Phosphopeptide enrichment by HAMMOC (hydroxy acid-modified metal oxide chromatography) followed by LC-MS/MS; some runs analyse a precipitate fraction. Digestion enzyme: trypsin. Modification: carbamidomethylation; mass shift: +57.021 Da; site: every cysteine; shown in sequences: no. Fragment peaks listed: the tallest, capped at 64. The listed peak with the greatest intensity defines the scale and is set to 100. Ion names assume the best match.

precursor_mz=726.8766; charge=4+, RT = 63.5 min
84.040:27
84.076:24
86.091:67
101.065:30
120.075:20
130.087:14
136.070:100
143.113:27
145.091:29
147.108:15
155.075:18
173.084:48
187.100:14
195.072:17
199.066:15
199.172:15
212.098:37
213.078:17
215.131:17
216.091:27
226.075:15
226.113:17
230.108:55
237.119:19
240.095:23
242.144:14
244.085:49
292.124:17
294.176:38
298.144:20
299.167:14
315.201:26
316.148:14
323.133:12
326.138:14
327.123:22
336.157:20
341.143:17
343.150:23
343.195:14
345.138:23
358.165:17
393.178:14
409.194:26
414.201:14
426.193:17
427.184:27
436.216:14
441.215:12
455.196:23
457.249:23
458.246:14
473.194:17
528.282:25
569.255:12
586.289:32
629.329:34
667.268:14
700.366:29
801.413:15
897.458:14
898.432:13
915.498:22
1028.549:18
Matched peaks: 147.108 is y1; 294.176 is y2; 457.249 is y3; 528.282 is y4; 629.329 is y5; 700.366 is y6; 801.413 is y7; 458.246 is y8^2+; 1028.549 is y9; 230.108 is b3; 343.195 is b4; 586.289 is b6; 130.087 is y1-17; 897.458 is y8-18; 898.432 is y8-17; 212.098 is b3-18; 569.255 is b6-17; 315.201 is a4; 298.144 is int DVT-18; 299.167 is int GIQ; 316.148 is int DVT; 336.157 is int TAY; 345.138 is int QTD; 393.178 is int TYQ; 414.201 is int GIQD; 473.194 is int QTDQ
Ranking:
1. TAGIQDVTYQTDQQTLILNTATAYFK (90%)
Modified residues: none; Calculated monoisotopic mass: 2903.4553 Da; Precursor error: +7.6 ppm; Intensity explained: 38%; Cleavages seen: 12 of 25; Measured neutral mass: 2903.477 Da; Order not shown by the fragments: T1-G3, Q5-D6, V7-I17